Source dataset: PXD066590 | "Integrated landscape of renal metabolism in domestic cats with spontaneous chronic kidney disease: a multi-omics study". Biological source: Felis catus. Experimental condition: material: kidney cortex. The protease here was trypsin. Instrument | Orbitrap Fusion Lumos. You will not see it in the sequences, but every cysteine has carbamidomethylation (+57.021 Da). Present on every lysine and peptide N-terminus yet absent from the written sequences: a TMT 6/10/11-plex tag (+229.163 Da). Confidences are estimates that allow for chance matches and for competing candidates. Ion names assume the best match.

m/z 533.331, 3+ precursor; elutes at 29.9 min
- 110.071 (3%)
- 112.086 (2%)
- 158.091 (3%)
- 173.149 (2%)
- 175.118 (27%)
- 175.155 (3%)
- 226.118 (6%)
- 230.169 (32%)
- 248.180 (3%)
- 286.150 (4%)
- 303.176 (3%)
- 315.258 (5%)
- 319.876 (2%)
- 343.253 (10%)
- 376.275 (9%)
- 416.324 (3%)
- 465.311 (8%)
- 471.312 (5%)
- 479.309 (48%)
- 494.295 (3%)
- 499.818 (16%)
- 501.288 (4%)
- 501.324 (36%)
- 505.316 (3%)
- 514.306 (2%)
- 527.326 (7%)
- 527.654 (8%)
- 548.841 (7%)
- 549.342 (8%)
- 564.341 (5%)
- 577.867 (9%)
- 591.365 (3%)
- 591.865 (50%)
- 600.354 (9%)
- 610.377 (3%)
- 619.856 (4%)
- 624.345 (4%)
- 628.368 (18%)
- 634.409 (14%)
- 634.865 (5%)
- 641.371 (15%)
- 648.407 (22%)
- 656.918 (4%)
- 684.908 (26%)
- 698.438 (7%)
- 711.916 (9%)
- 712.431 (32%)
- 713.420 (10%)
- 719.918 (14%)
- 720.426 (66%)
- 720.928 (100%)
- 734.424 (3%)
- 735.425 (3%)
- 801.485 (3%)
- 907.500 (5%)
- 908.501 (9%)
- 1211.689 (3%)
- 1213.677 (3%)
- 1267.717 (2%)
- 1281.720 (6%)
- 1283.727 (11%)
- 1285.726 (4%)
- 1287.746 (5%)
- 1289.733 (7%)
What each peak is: 591.865 b6++, 479.309 b4++, 712.431 b8++, 230.169 whole tag, 175.118 y1, 648.407 b7++, 628.368 y8++, 499.818 y6++, 641.371 y5, 343.253 b1, 600.354 b3, 527.654 precursor-NH3+++, 527.326 precursor-H2O+++, 564.341 y7++, 471.312 b2, 315.258 a1, 286.150 y2-NH3, 619.856 y8-NH3++, 624.345 y5-NH3, 158.091 y1-NH3, 303.176 y2, 112.086 R-NH3 immonium
Matches:
* LQEKPQIQR (0.99)
Modified residues: only the fixed ones
Calculated monoisotopic mass: 1596.9717 Da
Intensity explained: 43%
Cleavages seen: 7 of 8
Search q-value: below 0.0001
From protein: Pregnancy zone protein-like (PZP, A0ABI7YCX2)
Residues: 1408-1416
Species: Felis catus
Neutral mass: 1596.971 Da